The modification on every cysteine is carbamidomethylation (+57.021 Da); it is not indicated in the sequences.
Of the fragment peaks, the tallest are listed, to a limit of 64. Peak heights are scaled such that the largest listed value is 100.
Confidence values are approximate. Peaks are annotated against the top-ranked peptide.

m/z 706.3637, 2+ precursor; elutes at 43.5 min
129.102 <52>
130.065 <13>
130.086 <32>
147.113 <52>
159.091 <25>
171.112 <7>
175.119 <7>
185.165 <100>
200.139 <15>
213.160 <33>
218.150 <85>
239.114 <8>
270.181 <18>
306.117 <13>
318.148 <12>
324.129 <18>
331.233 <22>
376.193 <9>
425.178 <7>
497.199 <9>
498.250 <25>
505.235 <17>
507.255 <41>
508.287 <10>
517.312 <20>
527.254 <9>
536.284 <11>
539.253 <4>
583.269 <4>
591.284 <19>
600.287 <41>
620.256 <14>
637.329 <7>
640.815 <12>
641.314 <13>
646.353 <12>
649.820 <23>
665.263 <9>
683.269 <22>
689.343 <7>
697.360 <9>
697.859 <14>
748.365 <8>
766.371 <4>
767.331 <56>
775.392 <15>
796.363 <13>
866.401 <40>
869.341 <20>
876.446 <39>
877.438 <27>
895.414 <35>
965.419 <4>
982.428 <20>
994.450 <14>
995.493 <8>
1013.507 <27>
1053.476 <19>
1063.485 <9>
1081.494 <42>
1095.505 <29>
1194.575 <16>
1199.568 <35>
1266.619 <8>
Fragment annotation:
- y1-H2O, 129.10
- y1-NH3, 130.09
- y1, 147.11
- immonium W, 159.09
- a2, 185.17
- y2-H2O, 200.14
- b2, 213.16
- y2, 218.15
- int HT, 239.11
- b3, 270.18
- int GEH-H2O, 306.12
- int GEH, 324.13
- y3, 331.23
- int GEHT, 425.18
- int EHTE, 497.20
- y8-H2O++, 498.25
- y8++, 507.26
- a5, 508.29
- y4, 517.31
- b5, 536.28
- y10-H2O++, 591.28
- y10++, 600.29
- b6, 637.33
- y11-H2O++, 640.82
- y11-NH3++, 641.31
- y5, 646.35
- y11++, 649.82
- precursor-H2O++, 697.36
- precursor-H2O++ iso1, 697.86
- b7-H2O, 748.37
- b7, 766.37
- y6, 775.39
- y7, 876.45
- y7 iso1, 877.44
- b8, 895.41
- y8-H2O, 995.49
- y8, 1013.51
- b9-H2O, 1063.49
- b9, 1081.49
- b10, 1194.58
- y10, 1199.57
Rank 1: LVGEHTEEWLAK
P(correct): 0.99
Could also be: none
PTMs: none
Molecular formula: C64H98N16O20
Precursor mass error: -1.0 ppm
Share of listed intensity explained: 74%
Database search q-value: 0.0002
From protein: Uncharacterized protein Rv1265 (Rv1265, P9WM49)
Residues: 195-206
Organism: Mycobacterium tuberculosis
Order not shown by the fragments: none

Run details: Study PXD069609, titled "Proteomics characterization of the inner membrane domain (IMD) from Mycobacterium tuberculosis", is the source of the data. Source species: Mycobacterium tuberculosis TBR27. The sample: material: inner membrane domain fraction; medium: Middlebrook 7H9 with OADC. Peptides were generated by digestion with trypsin. For these measurements the instrument was Q Exactive.